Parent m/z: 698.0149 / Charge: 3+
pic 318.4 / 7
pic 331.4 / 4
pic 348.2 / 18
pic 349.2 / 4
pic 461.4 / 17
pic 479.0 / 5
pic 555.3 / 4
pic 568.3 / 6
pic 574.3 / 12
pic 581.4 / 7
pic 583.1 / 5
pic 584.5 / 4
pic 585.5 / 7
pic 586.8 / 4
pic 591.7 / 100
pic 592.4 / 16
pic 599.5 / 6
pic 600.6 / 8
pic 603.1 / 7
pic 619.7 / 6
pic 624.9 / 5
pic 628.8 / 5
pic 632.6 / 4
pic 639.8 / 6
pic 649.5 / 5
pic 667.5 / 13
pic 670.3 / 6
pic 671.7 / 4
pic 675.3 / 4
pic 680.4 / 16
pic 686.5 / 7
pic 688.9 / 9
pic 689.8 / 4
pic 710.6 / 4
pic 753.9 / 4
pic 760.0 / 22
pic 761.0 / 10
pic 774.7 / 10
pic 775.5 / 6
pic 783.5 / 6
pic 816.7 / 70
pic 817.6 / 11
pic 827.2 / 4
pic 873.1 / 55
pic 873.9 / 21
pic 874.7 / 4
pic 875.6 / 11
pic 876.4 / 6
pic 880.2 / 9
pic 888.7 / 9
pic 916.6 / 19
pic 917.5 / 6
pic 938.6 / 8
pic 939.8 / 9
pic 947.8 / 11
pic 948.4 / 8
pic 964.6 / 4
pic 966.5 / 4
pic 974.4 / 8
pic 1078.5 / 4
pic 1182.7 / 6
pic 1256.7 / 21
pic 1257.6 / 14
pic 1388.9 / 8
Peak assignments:
| m/z | ion |
|---|---|
| 816.7 | b15++ |
| 873.1 | b16++ |
| 760.0 | b14++ |
| 1256.7 | b12+ |
| 916.6 | b17++ |
| 348.2 | y3+ |
| 461.4 | y4+ |
| 1257.6 | b12+ iso1 |
| 667.5 | b7+ |
| 574.3 | y5+ |
| 947.8 | y17++ |
| 938.6 | y17-H2O++ |
| 948.4 | y8-NH3+ |
| 568.3 | b6+ |
| 628.8 | b12++ |
| 649.5 | b7-H2O+ |
| 753.9 | y13-H2O++ |
| 964.6 | b18-H2O++ |
| 555.3 | b11-H2O++ |
Likeliest peptide: VVGAIQVTDEDEMMLISNK
Estimated probability: 90%
Modifications: none; Explained intensity: 44%; Bond coverage: 8 of 18; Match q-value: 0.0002; Observed mass: 2091.023 Da

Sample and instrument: Species listed for the study: Bathymodiolus thermophilus and Bathymodiolus azoricus. Sample details: material: gill tissue. For digestion, trypsin was used. Expect fragment mass errors of up to 0.5 m/z.